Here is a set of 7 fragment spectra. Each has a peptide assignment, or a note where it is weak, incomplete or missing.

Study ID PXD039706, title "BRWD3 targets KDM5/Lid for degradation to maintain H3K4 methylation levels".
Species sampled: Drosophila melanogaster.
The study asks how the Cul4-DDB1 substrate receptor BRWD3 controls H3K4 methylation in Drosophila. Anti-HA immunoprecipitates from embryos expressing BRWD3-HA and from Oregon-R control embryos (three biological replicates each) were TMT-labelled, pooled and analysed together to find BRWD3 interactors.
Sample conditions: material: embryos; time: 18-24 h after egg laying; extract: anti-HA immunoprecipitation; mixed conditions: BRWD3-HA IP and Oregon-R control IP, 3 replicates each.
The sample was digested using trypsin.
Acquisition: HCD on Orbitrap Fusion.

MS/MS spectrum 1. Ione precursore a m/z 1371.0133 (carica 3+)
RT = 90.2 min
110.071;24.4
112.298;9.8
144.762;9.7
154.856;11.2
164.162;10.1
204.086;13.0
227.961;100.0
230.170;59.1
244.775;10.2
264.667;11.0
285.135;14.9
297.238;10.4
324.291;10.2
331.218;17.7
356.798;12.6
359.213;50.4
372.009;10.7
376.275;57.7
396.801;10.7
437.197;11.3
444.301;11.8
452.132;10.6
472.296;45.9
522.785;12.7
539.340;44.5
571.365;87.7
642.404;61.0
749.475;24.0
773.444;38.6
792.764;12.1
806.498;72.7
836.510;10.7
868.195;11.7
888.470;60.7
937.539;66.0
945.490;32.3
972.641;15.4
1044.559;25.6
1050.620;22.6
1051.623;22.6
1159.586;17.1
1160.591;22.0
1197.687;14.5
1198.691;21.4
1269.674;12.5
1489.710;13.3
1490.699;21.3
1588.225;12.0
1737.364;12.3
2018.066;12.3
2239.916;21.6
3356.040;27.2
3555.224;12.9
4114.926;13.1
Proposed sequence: [TMT6plex]-ELVAMDGVDNSEITLIDSNGC[Carbamidomethyl]PTDHFIMGPIYK[TMT6plex] as its M+1 isotope (confidence 0.70); else [TMT6plex]-ELVAMDGVDNSEITLIDSN[Deamidated]GC[Carbamidomethyl]PTDHFIMGPIYK[TMT6plex] (confidence 0.25)
Organism: Drosophila melanogaster
Marked peaks, taking the likeliest candidate:
110.071;24.4 H immonium
112.298;9.8 ?
144.762;9.7 ?
154.856;11.2 ?
164.162;10.1 ?
204.086;13.0 ?
227.961;100.0 ?
230.170;59.1 tag ion
244.775;10.2 ?
264.667;11.0 ?
285.135;14.9 int(HF)
297.238;10.4 ?
324.291;10.2 ?
331.218;17.7 a1
356.798;12.6 ?
359.213;50.4 b1
372.009;10.7 ?
376.275;57.7 y1
396.801;10.7 ?
437.197;11.3 ?
444.301;11.8 a2
452.132;10.6 ?
472.296;45.9 b2
522.785;12.7 ?
539.340;44.5 y2
571.365;87.7 b3
642.404;61.0 b4
749.475;24.0 y4
773.444;38.6 b5
792.764;12.1 ?
806.498;72.7 y5
836.510;10.7 ?
868.195;11.7 ?
888.470;60.7 b6
937.539;66.0 y6
945.490;32.3 b7
972.641;15.4 ?
1044.559;25.6 b8
1050.620;22.6 y7
1051.623;22.6 y7 isotope
1159.586;17.1 b9
1160.591;22.0 b9 isotope
1197.687;14.5 y8
1198.691;21.4 y8 isotope
1269.674;12.5 ?
1489.710;13.3 b12
1490.699;21.3 ?
1588.225;12.0 ?
1737.364;12.3 ?
2018.066;12.3 ?
2239.916;21.6 ?
3356.040;27.2 ?
3555.224;12.9 ?
4114.926;13.1 ?

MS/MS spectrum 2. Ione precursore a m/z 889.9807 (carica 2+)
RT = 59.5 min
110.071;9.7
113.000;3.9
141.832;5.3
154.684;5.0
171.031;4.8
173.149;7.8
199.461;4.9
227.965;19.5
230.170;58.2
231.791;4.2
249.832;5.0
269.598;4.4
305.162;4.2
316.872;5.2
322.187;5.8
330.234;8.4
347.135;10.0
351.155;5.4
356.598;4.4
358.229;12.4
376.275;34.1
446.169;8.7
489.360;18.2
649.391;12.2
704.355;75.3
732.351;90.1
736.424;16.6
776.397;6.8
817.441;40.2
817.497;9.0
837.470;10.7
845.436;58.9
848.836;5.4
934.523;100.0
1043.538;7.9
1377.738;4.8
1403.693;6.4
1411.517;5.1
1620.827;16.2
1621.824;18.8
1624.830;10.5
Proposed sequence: [TMT6plex]-QGN[Ammonia-loss]GYIPTSC[Carbamidomethyl]LK[TMT6plex] (confidence 0.70)
Marked peaks:
110.071;9.7 ?
113.000;3.9 ?
141.832;5.3 ?
154.684;5.0 ?
171.031;4.8 ?
173.149;7.8 ?
199.461;4.9 ?
227.965;19.5 ?
230.170;58.2 tag ion
231.791;4.2 ?
249.832;5.0 ?
269.598;4.4 ?
305.162;4.2 ?
316.872;5.2 ?
322.187;5.8 ?
330.234;8.4 a1
347.135;10.0 ?
351.155;5.4 ?
356.598;4.4 ?
358.229;12.4 b1
376.275;34.1 y1
446.169;8.7 int(PTSC[Carbamidomethyl])
489.360;18.2 y2
649.391;12.2 y3
704.355;75.3 a5
732.351;90.1 b5
736.424;16.6 y4
776.397;6.8 ?
817.441;40.2 a6
817.497;9.0 ?
837.470;10.7 y5
845.436;58.9 b6
848.836;5.4 ?
934.523;100.0 y6
1043.538;7.9 b8
1377.738;4.8 ?
1403.693;6.4 b11
1411.517;5.1 ?
1620.827;16.2 ?
1621.824;18.8 ?
1624.830;10.5 ?

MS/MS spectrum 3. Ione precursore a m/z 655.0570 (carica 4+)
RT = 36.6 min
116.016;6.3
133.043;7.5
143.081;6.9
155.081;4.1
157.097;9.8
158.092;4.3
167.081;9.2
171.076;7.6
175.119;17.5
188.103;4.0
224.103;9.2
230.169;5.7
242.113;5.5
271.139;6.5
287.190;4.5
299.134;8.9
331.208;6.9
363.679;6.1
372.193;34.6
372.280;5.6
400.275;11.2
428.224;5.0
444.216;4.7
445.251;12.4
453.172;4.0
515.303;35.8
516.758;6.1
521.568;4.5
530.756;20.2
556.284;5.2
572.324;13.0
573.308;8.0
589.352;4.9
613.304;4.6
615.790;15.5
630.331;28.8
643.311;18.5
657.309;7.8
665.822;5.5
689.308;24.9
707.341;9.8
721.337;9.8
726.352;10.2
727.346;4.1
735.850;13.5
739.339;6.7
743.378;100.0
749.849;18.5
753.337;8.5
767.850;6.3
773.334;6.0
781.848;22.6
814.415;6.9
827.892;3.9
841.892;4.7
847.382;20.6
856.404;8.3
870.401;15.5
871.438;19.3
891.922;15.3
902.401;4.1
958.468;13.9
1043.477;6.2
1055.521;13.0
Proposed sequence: [TMT6plex]-GIDGC[Carbamidomethyl]DGRP[Oxidation]GM[Oxidation]QGPSGAP[Oxidation]GQNGVR (confidence 0.75)
Marked peaks:
116.016;6.3 ?
133.043;7.5 C(cam) immonium
143.081;6.9 int(P[Oxidation]G-CO)
155.081;4.1 int(GP)
157.097;9.8 int(GV)
158.092;4.3 y1-NH3
167.081;9.2 ?
171.076;7.6 int(P[Oxidation]G)
175.119;17.5 y1
188.103;4.0 ?
224.103;9.2 int(GPS-H2O)
230.169;5.7 tag ion
242.113;5.5 int(GPS)
271.139;6.5 int(NGV)
287.190;4.5 b1
299.134;8.9 int(P[Oxidation]GQ)
331.208;6.9 y3
363.679;6.1 y7-NH3²⁺
372.193;34.6 y7²⁺
372.280;5.6 a2
400.275;11.2 b2
428.224;5.0 y4-NH3
444.216;4.7 ?
445.251;12.4 y4
453.172;4.0 ?
515.303;35.8 b3
516.758;6.1 ?
521.568;4.5 ?
530.756;20.2 b8²⁺
556.284;5.2 y5-NH3
572.324;13.0 b4
573.308;8.0 y5
589.352;4.9 ?
613.304;4.6 y6-NH3
615.790;15.5 b10²⁺
630.331;28.8 y6
643.311;18.5 ?
657.309;7.8 ?
665.822;5.5 ?
689.308;24.9 b11²⁺
707.341;9.8 ?
721.337;9.8 ?
726.352;10.2 y7-NH3
727.346;4.1 ?
735.850;13.5 ?
739.339;6.7 ?
743.378;100.0 y7
749.849;18.5 ?
753.337;8.5 b12²⁺
767.850;6.3 ?
773.334;6.0 b13-NH3²⁺
781.848;22.6 b13²⁺
814.415;6.9 y8
827.892;3.9 ?
841.892;4.7 ?
847.382;20.6 b6
856.404;8.3 ?
870.401;15.5 ?
871.438;19.3 y9
891.922;15.3 ?
902.401;4.1 b16²⁺
958.468;13.9 y10
1043.477;6.2 b8-NH3
1055.521;13.0 y11

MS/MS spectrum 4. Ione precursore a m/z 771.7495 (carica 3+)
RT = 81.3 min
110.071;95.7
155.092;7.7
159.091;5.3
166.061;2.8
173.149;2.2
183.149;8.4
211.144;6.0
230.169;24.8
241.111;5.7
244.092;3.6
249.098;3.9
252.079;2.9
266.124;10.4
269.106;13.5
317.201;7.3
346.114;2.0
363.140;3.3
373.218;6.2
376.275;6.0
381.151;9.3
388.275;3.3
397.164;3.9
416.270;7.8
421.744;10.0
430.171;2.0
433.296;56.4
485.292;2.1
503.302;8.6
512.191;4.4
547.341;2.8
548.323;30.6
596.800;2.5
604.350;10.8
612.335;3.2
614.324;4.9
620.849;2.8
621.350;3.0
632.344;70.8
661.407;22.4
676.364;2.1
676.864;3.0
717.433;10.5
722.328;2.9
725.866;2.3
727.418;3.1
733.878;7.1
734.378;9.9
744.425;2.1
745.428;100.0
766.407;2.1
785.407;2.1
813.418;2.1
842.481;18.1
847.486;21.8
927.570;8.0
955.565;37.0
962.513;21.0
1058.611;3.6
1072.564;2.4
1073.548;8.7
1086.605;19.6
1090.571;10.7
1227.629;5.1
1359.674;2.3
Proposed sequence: [TMT6plex]-SVSELPIMHQDWLN[Deamidated]GK[TMT6plex] (confidence 0.99)
Residues the ladder does not order: none
Marked peaks:
110.071;95.7 H immonium
155.092;7.7 ?
159.091;5.3 W immonium
166.061;2.8 ?
173.149;2.2 ?
183.149;8.4 int(LP-CO)
211.144;6.0 int(LP)
230.169;24.8 tag ion
241.111;5.7 int(MH-CO)
244.092;3.6 int(QD)
249.098;3.9 ?
252.079;2.9 ?
266.124;10.4 int(HQ)
269.106;13.5 int(MH)
317.201;7.3 b1
346.114;2.0 ?
363.140;3.3 ?
373.218;6.2 ?
376.275;6.0 y1
381.151;9.3 int(HQD)
388.275;3.3 a2
397.164;3.9 int(MHQ)
416.270;7.8 b2
421.744;10.0 ?
430.171;2.0 int(QDW)
433.296;56.4 y2
485.292;2.1 b3-H2O
503.302;8.6 b3
512.191;4.4 int(MHQD)
547.341;2.8 ?
548.323;30.6 y3
596.800;2.5 ?
604.350;10.8 a4
612.335;3.2 b9²⁺
614.324;4.9 y8²⁺
620.849;2.8 ?
621.350;3.0 ?
632.344;70.8 b4
661.407;22.4 y4
676.364;2.1 b10²⁺
676.864;3.0 b10²⁺ isotope
717.433;10.5 a5
722.328;2.9 int(PIMHQD)
725.866;2.3 ?
727.418;3.1 b5-H2O
733.878;7.1 b11²⁺
734.378;9.9 b11²⁺ isotope
744.425;2.1 ?
745.428;100.0 b5
766.407;2.1 ?
785.407;2.1 ?
813.418;2.1 ?
842.481;18.1 b6
847.486;21.8 y5
927.570;8.0 a7
955.565;37.0 b7
962.513;21.0 y6
1058.611;3.6 a8
1072.564;2.4 y7-H2O
1073.548;8.7 y7-NH3
1086.605;19.6 b8
1090.571;10.7 y7
1227.629;5.1 y8
1359.674;2.3 ?

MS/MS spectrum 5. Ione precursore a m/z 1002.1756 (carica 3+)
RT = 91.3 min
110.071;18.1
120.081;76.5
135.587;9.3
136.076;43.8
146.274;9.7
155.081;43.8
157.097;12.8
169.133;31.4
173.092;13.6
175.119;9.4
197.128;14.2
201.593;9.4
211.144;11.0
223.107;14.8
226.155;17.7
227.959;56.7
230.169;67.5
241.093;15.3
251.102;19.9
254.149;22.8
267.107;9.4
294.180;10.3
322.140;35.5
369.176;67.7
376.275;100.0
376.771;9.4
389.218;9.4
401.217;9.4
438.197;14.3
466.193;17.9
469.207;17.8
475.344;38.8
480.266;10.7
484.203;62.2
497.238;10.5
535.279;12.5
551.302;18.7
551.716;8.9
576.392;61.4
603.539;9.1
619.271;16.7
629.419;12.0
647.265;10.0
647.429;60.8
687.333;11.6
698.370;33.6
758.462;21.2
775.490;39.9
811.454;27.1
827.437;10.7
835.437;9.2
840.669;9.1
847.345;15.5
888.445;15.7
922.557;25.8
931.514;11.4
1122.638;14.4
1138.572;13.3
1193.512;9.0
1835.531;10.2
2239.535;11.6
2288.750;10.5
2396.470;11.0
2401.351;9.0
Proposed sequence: SYAFLSNGSLPVPGVDDYAEFQATVK[TMT6plex] (confidence 0.90)
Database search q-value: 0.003 | Residues the ladder does not order: S1-Y2, L5-Y18, A19-E20
Marked peaks:
110.071;18.1 ?
120.081;76.5 F immonium
135.587;9.3 ?
136.076;43.8 Y immonium
146.274;9.7 ?
155.081;43.8 ?
157.097;12.8 ?
169.133;31.4 ?
173.092;13.6 ?
175.119;9.4 ?
197.128;14.2 ?
201.593;9.4 ?
211.144;11.0 ?
223.107;14.8 a2
226.155;17.7 ?
227.959;56.7 ?
230.169;67.5 tag ion
241.093;15.3 ?
251.102;19.9 b2
254.149;22.8 int(VPG)
267.107;9.4 ?
294.180;10.3 int(PVP)
322.140;35.5 b3
369.176;67.7 int(PGVD)
376.275;100.0 y1
376.771;9.4 ?
389.218;9.4 ?
401.217;9.4 ?
438.197;14.3 ?
466.193;17.9 ?
469.207;17.8 b4
475.344;38.8 y2
480.266;10.7 ?
484.203;62.2 int(PGVDD)
497.238;10.5 ?
535.279;12.5 ?
551.302;18.7 ?
551.716;8.9 ?
576.392;61.4 y3
603.539;9.1 ?
619.271;16.7 ?
629.419;12.0 y4-H2O
647.265;10.0 int(PGVDDY)
647.429;60.8 y4
687.333;11.6 ?
698.370;33.6 ?
758.462;21.2 y5-NH3
775.490;39.9 y5
811.454;27.1 ?
827.437;10.7 ?
835.437;9.2 ?
840.669;9.1 ?
847.345;15.5 ?
888.445;15.7 ?
922.557;25.8 y6
931.514;11.4 ?
1122.638;14.4 y8
1138.572;13.3 ?
1193.512;9.0 ?
1835.531;10.2 ?
2239.535;11.6 ?
2288.750;10.5 ?
2396.470;11.0 ?
2401.351;9.0 ?

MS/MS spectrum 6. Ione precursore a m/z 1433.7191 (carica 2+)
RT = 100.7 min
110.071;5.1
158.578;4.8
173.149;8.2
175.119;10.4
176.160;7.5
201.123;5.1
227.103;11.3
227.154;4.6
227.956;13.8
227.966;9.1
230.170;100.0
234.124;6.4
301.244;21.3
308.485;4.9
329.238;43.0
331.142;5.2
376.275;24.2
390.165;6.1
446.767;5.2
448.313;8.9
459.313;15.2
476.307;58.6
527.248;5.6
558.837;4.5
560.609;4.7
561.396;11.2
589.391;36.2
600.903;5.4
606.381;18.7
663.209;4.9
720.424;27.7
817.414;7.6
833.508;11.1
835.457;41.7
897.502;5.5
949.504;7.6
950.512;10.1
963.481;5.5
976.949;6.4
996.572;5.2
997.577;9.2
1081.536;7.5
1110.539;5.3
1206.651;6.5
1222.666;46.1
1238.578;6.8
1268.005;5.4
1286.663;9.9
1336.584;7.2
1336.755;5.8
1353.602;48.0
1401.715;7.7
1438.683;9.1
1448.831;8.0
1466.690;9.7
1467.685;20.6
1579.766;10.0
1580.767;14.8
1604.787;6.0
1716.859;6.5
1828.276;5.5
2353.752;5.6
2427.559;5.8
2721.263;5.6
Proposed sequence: [TMT6plex]-VFIMDNC[Carbamidomethyl]EDLIPEYLNFM[Oxidation]K[TMT6plex] as its M+1 isotope (confidence 0.99)
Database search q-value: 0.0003 | Organism: Drosophila melanogaster | Residues the ladder does not order: C7-E8, P12-Y14, L15-M18
Marked peaks:
110.071;5.1 ?
158.578;4.8 ?
173.149;8.2 ?
175.119;10.4 ?
176.160;7.5 ?
201.123;5.1 ?
227.103;11.3 int(PE)
227.154;4.6 ?
227.956;13.8 ?
227.966;9.1 ?
230.170;100.0 tag ion
234.124;6.4 ?
301.244;21.3 a1
308.485;4.9 ?
329.238;43.0 b1
331.142;5.2 ?
376.275;24.2 y1
390.165;6.1 int(PEY)
446.767;5.2 ?
448.313;8.9 a2
459.313;15.2 y2-CH4SO
476.307;58.6 b2
527.248;5.6 ?
558.837;4.5 ?
560.609;4.7 ?
561.396;11.2 a3
589.391;36.2 b3
600.903;5.4 ?
606.381;18.7 y3-CH4SO
663.209;4.9 ?
720.424;27.7 b4
817.414;7.6 ?
833.508;11.1 y5-CH4SO
835.457;41.7 b5
897.502;5.5 y5
949.504;7.6 b6
950.512;10.1 b6 isotope
963.481;5.5 ?
976.949;6.4 ?
996.572;5.2 y6-CH4SO
997.577;9.2 y6-CH4SO isotope
1081.536;7.5 ?
1110.539;5.3 ?
1206.651;6.5 ?
1222.666;46.1 y8-CH4SO
1238.578;6.8 b8
1268.005;5.4 ?
1286.663;9.9 y8
1336.584;7.2 b9-NH3
1336.755;5.8 ?
1353.602;48.0 b9
1401.715;7.7 ?
1438.683;9.1 a10
1448.831;8.0 y10-CH4SO
1466.690;9.7 b10
1467.685;20.6 b10 isotope
1579.766;10.0 b11
1580.767;14.8 b11 isotope
1604.787;6.0 ?
1716.859;6.5 ?
1828.276;5.5 ?
2353.752;5.6 ?
2427.559;5.8 ?
2721.263;5.6 ?

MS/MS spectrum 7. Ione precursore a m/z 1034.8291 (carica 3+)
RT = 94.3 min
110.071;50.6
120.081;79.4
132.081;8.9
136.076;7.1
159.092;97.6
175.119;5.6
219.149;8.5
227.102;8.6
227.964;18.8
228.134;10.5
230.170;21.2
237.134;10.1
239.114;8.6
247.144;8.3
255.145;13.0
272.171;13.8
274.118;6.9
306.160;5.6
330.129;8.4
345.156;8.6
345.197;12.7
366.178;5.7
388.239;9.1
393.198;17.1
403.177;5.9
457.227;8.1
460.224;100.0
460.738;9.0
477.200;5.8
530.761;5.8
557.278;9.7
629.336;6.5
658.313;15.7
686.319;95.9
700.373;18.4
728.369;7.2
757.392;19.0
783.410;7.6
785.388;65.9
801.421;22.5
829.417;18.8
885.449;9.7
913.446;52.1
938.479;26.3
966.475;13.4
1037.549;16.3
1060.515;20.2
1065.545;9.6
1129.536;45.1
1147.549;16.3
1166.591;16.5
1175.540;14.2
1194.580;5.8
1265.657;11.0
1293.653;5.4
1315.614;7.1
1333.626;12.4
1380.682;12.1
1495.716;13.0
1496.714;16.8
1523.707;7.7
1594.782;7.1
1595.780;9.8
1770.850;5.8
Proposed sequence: unassigned